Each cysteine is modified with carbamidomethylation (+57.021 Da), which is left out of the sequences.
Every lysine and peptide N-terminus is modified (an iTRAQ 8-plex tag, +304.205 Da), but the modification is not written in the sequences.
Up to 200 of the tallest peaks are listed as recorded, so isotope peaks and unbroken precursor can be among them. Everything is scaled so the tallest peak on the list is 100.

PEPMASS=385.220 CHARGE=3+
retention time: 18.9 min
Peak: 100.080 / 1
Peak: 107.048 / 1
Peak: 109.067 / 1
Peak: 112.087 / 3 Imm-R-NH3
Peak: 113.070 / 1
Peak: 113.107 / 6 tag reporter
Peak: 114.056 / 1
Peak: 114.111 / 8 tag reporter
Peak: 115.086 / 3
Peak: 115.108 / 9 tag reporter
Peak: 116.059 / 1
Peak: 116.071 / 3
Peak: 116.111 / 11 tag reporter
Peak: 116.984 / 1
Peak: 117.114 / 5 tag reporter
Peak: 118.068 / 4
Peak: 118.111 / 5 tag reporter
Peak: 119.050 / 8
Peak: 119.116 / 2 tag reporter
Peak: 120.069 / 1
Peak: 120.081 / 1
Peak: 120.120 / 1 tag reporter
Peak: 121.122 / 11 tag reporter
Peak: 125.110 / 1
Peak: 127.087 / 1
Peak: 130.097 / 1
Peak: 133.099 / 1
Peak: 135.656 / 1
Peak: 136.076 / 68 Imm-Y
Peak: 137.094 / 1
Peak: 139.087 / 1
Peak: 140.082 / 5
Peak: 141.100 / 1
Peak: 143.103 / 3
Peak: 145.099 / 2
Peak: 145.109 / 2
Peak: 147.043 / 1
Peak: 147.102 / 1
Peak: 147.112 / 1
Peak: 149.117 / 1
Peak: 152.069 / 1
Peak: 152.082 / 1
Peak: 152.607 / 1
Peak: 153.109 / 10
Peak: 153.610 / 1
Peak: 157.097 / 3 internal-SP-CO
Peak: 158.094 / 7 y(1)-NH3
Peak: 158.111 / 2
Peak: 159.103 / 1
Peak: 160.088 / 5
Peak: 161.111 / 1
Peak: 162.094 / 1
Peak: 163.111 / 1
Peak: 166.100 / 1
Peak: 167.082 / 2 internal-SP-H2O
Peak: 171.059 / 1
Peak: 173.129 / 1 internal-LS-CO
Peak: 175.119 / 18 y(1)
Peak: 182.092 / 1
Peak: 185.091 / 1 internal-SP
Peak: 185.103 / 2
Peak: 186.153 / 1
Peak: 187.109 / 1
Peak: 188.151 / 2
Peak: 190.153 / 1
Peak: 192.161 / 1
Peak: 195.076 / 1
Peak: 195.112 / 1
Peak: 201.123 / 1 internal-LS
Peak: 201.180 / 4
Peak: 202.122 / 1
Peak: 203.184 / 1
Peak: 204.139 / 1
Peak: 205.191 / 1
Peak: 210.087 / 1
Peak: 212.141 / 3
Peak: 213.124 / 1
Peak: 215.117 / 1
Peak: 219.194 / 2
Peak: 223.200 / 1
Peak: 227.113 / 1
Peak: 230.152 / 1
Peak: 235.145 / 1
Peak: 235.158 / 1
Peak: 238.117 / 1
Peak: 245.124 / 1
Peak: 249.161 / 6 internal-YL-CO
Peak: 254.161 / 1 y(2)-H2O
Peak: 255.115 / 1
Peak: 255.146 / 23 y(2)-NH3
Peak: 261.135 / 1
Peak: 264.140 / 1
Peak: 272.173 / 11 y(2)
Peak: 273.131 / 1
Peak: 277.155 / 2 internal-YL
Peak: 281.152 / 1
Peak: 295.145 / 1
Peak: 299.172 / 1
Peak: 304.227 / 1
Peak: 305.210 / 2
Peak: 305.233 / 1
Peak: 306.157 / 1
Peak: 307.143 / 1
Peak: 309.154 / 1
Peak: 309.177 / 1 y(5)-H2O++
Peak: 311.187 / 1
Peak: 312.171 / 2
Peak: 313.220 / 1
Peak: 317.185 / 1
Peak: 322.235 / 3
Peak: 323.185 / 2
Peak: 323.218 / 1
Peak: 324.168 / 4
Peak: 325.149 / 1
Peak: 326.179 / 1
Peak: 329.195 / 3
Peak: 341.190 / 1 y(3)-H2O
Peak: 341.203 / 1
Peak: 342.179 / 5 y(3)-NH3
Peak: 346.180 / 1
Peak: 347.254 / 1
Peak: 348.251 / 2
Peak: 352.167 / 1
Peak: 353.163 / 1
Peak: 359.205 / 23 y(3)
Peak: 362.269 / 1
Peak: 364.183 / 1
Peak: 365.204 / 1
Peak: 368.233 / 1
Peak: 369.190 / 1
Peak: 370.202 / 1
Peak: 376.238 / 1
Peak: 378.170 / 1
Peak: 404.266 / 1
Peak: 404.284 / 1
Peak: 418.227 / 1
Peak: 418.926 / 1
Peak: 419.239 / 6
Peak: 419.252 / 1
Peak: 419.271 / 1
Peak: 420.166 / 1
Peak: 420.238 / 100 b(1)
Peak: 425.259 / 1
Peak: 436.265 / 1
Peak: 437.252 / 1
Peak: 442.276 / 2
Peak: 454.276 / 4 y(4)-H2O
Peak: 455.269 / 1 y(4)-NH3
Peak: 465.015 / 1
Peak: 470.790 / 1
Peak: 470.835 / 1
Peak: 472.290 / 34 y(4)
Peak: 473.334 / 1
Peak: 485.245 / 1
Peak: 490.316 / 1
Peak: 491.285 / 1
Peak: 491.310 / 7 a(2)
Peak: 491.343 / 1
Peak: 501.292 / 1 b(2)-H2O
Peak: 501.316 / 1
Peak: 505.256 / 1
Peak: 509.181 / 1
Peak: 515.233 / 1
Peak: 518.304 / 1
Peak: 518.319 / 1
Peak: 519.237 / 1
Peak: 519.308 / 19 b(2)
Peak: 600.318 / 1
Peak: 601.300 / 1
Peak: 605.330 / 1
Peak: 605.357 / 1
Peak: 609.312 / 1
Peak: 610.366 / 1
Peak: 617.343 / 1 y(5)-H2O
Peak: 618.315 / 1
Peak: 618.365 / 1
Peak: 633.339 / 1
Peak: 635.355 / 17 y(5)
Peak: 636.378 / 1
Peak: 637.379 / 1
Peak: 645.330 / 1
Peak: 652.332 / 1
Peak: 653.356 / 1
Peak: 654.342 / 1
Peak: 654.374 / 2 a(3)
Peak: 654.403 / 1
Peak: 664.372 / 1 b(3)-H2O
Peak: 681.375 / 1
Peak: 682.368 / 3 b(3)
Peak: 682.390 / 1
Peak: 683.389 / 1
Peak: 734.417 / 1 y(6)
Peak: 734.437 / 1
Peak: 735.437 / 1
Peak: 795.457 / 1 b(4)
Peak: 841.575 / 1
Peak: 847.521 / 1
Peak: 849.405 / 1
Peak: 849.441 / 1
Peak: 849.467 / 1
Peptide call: DVYLSPR (99%)
Modifications: only the fixed ones
Formula: C45[13C]7H84N13[15N]O15
Monoisotopic mass: 1152.6446 Da
Share of listed intensity explained: 73%
Backbone bonds with an ion: 6 of 6
Measured neutral mass: 1152.638 Da
Order not fixed by the main ion series: none

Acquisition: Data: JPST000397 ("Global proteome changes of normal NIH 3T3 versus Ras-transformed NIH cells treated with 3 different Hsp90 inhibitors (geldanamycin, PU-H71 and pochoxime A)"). This one is from Mus musculus. Sample details: material: cultured fibroblast cells; time: 24 h treatment; medium: DMEM with 10% fetal bovine serum; mixed in run: normal NIH-3T3 and Ras-transformed NIH-3T3 cells treated with vehicle (DMSO), geldanamycin, PU-H71 or pochoxime A. The digesting enzyme was trypsin. Data acquired on TripleTOF 5600.